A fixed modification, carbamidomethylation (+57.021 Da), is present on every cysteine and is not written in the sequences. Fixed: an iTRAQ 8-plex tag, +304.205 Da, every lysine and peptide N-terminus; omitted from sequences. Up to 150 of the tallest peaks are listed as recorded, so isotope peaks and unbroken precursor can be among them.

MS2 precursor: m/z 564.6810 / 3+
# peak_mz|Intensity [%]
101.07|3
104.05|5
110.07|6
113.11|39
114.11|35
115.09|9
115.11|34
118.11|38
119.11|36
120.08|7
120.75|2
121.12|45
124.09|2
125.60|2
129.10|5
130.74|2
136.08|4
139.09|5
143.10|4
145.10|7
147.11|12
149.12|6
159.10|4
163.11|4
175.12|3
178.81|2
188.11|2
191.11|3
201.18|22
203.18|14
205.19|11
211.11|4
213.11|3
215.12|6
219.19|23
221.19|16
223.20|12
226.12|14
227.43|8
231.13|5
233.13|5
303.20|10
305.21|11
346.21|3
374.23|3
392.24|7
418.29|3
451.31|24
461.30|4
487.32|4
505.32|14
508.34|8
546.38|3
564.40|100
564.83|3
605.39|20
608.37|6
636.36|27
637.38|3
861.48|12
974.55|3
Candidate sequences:
  SLMPQIIPGK, 0.99
PTMs: only the fixed ones
Chemical formula: C63[13C]14H134N18[15N]2O19S
Calculated mass: 1691.0265 Da
Precursor mass error: -3.2 ppm
Explained intensity: 51%
Observed mass: 1691.021 Da
Residues the ladder does not order: P4-Q5
Peaks accounted for:
- 101.07: Q immonium
- 104.05: M immonium
- 113.11: tag reporter
- 114.11: tag reporter
- 115.11: tag reporter
- 118.11: tag reporter
- 119.11: tag reporter
- 121.12: tag reporter
- 303.20: y3++
- 305.21: tag ion
- 392.24: b1
- 451.31: y1
- 487.32: b2-H2O
- 505.32: b2
- 508.34: y2
- 605.39: y3
- 608.37: a3
- 636.36: b3
- 861.48: b5
- 974.55: b6

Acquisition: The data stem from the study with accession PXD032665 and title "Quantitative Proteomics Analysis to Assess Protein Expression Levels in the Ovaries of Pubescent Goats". The sample was obtained from Capra hircus. Sample conditions: strain: Anhui white goat; material: ovary; itraq mix: prepubertal and pubertal ovaries. Proteins were cut into peptides with trypsin. Instrument: Q Exactive HF.